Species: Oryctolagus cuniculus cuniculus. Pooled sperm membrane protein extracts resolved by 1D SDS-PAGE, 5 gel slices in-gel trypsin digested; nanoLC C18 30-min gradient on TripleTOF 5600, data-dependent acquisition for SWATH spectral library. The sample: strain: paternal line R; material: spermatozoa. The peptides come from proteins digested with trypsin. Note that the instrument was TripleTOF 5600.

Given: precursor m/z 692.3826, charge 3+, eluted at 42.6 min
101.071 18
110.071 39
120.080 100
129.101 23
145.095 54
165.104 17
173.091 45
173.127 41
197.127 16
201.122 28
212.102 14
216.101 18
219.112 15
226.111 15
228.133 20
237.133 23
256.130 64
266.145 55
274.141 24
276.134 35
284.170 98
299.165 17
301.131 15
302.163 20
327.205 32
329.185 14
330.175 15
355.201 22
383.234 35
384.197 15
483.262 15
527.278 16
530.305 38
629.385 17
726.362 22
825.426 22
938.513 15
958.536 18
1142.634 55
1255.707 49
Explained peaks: 284.170 y_2 | 383.234 y_3 | 530.305 y_4 | 629.385 y_5 | 1142.634 y_10 | 1255.707 y_11 | 173.091 b_2 | 274.141 b_3 | 129.101 y_1-H2O | 256.130 b_3-H2O | 355.201 b_4-H2O | 527.278 b_6-H2O | 145.095 a_2 | 173.127 int(TV-CO) | 201.122 int(TV) | 219.112 int(AF) | 228.133 int(NL) | 237.133 int(VH) | 276.134 int(FQ) | 101.071 immonium Q | 110.071 immonium H | 120.080 immonium F
Candidate sequences:
1. TATVTAFQLGQTNLVFVHK (fairly high)
Mods: none; Formula: C95H151N25O27; Calculated mass: 2074.1211 Da; Intensity explained: 71%; Bonds covered: 8 of 18; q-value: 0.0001; Protein's organism: Oryctolagus cuniculus; Measured neutral mass: 2074.126 Da; Order not fixed by the main ion series: T1-A2, V4-Q8, G10-L14, H18-K19